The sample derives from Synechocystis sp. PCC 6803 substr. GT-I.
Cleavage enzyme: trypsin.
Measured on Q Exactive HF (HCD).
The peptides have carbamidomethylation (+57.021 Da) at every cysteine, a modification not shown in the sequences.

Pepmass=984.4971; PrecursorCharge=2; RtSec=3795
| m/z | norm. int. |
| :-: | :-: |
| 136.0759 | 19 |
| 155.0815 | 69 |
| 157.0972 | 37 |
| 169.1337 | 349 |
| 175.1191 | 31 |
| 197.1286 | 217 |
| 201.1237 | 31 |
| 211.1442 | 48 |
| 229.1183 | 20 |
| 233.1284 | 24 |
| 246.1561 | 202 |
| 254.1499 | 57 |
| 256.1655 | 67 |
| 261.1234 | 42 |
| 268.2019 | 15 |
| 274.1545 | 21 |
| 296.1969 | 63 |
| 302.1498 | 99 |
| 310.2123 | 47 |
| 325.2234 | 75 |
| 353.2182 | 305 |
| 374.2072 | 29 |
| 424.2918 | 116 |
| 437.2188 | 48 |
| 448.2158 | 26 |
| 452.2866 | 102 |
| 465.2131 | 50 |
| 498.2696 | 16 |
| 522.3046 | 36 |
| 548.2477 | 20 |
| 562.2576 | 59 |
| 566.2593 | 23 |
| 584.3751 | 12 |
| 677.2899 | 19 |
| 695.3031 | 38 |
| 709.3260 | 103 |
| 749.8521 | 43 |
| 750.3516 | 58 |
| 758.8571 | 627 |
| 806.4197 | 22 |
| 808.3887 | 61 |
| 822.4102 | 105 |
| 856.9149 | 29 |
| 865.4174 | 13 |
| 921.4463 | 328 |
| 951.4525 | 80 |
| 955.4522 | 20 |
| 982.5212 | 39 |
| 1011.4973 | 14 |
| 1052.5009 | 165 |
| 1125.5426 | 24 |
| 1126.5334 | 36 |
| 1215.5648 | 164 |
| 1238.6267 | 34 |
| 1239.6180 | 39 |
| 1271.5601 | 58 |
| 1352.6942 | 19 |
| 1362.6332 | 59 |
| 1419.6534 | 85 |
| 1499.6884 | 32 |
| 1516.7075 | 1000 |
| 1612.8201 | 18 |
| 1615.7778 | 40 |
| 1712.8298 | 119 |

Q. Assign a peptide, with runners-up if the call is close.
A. VGVPVPGFYTELFNSDAR - high

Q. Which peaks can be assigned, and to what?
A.
m/z 1516.7075: y13
m/z 758.8571: y13²⁺
m/z 169.1337: internal-VP-CO
m/z 353.2182: b4
m/z 197.1286: internal-VP
m/z 246.1561: y2
m/z 1052.5009: y9
m/z 1215.5648: y10
m/z 1712.8298: y15
m/z 424.2918: a5
m/z 822.4102: y7
m/z 709.3260: y6
m/z 452.2866: b5
m/z 302.1498: internal-PGF
m/z 1419.6534: y12
m/z 951.4525: y8
m/z 325.2234: a4
m/z 155.0815: internal-PG
m/z 256.1655: b3
m/z 296.1969: internal-VPV
m/z 808.3887: y14²⁺
m/z 1362.6332: y11
m/z 562.2576: y5
m/z 750.3516: y13-H2O²⁺ iso1
m/z 254.1499: internal-GVP
m/z 465.2131: internal-PGFY
m/z 749.8521: y13-H2O²⁺
m/z 1615.7778: y14
m/z 695.3031: internal-PGFYTE
m/z 157.0972: b2
m/z 1499.6884: y13-NH3
m/z 175.1191: y1
m/z 856.9149: y15²⁺
m/z 448.2158: y4
m/z 566.2593: internal-PGFYT
m/z 136.0759: imm. Y
m/z 498.2696: internal-PVPGF